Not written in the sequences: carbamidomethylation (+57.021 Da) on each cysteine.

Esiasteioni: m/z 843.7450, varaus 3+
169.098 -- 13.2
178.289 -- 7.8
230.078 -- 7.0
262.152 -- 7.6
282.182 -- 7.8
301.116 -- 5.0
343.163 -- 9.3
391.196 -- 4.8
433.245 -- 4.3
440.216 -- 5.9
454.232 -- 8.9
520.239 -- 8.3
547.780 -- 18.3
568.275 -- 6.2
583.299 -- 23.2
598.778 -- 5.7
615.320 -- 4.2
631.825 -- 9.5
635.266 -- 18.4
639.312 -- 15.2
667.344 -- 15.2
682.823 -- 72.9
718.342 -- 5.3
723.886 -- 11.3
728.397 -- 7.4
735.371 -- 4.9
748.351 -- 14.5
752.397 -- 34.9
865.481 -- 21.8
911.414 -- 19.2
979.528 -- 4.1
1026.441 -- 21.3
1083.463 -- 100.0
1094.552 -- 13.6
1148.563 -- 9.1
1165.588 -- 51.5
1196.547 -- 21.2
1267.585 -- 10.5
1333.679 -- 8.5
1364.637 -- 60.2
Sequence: NPEVQALLNDAPALGDYLDEESR
Assignment confidence: 95%
Next best: none in contention
Precursor error: +4.0 ppm | Backbone bonds with an ion: 18 of 22 | From protein: Histidine--tRNA ligase (hisS, P60908) | Protein's organism: Escherichia coli | Precursor neutral mass: 2528.213 Da | Stretches of unproven order: N1-V4, S22-R23
Ion assignments: 169.098 is int(AP); 230.078 is int(ND); 262.152 is y2; 282.182 is int(PAL); 301.116 is int(NDA); 343.163 is int(LND); 391.196 is y3; 440.216 is b4; 454.232 is int(PEVQ); 520.239 is y4; 568.275 is b5; 598.778 is y10(2+); 635.266 is y5; 639.312 is b6; 682.823 is y12(2+); 718.342 is y13(2+); 735.371 is b7-NH3; 748.351 is y6; 752.397 is b7; 865.481 is b8; 911.414 is y7; 979.528 is b9; 1026.441 is y8; 1083.463 is y9; 1094.552 is b10; 1148.563 is b11-NH3; 1165.588 is b11; 1196.547 is y10; 1267.585 is y11; 1333.679 is b13; 1364.637 is y12

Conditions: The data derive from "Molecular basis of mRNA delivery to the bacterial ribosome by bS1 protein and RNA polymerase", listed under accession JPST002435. The sample is from Escherichia coli. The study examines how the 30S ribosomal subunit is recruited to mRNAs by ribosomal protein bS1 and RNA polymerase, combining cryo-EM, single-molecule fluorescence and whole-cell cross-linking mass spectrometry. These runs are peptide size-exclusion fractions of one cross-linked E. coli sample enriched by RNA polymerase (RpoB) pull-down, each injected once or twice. Sample conditions: fraction: peptide SEC fraction 7. Proteins were cut into peptides with trypsin. Data were collected with HCD fragmentation on Orbitrap Fusion Lumos.